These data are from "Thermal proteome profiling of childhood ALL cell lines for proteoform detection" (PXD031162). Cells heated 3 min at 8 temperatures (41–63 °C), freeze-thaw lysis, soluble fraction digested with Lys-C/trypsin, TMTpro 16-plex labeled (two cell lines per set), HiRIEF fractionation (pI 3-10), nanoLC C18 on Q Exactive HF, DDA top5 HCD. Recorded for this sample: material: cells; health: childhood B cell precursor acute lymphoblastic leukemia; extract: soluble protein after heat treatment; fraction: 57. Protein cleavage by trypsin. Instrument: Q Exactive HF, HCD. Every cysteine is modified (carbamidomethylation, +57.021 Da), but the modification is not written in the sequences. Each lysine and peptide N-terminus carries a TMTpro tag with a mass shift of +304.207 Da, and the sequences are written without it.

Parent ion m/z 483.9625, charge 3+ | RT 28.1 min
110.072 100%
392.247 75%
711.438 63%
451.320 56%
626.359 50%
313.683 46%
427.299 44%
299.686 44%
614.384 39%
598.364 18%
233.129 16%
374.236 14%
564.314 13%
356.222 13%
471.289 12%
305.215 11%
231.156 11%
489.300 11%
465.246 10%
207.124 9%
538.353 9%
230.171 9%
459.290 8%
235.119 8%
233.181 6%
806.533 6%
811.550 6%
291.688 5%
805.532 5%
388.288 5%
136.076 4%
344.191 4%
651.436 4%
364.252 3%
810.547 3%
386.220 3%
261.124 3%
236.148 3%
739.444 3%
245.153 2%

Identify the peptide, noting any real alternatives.
SPHIPYK
Match probability: 0.99

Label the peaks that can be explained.
110.072: immonium H
136.076: immonium Y
207.124: int(PH-28)
233.129: int(PY-28)
235.119: int(PH)
261.124: int(PY)
305.215: whole tag
313.683: b3^2
356.222: y3^2
364.252: a1
392.247: b1
451.320: y1
471.289: b2-18
489.300: b2
598.364: a3
614.384: y2
626.359: b3
711.438: y3
739.444: b4

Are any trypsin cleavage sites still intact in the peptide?
None were missed.

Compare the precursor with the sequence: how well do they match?
The error is +1.4 ppm, given a calculated m/z of 483.9618.

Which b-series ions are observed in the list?
b1, b2, b3 and b4.